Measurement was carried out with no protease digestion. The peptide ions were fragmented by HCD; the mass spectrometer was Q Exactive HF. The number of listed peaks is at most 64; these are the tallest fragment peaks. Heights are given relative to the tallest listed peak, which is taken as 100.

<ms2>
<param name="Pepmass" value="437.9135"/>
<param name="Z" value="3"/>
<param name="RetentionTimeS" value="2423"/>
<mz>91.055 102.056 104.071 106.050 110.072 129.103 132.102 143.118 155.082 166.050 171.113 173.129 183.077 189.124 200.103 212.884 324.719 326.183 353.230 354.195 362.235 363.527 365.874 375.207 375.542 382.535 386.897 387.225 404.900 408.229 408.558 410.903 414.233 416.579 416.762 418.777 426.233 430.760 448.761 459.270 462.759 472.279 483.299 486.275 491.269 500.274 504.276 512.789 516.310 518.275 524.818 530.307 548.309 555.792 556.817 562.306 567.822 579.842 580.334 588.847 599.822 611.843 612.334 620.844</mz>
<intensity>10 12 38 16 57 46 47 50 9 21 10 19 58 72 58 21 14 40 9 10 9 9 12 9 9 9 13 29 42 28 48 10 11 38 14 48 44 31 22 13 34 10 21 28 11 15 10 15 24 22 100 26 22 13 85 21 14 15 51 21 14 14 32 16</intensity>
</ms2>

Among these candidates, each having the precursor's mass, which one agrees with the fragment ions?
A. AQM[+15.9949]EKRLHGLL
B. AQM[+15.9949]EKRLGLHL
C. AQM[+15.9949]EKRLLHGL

(C)

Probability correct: 0.99
Assigned peaks: 524.818: y9-CH4SO++, 556.817: y9++, 189.124: y2+, 200.103: b2+, 183.077: b2-NH3+, 110.072: immonium H, 418.777: y7++, 132.102: y1+, 326.183: y3+, 416.579: prec-CH4SO+++, 612.334: y10-NH3++, 483.299: y8++, 588.847: y10-CH4SO++, 562.306: b9++, 620.844: y10++, 611.843: y10-H2O++, 102.056: immonium E, 414.233: y10+++, 171.113: y2-H2O+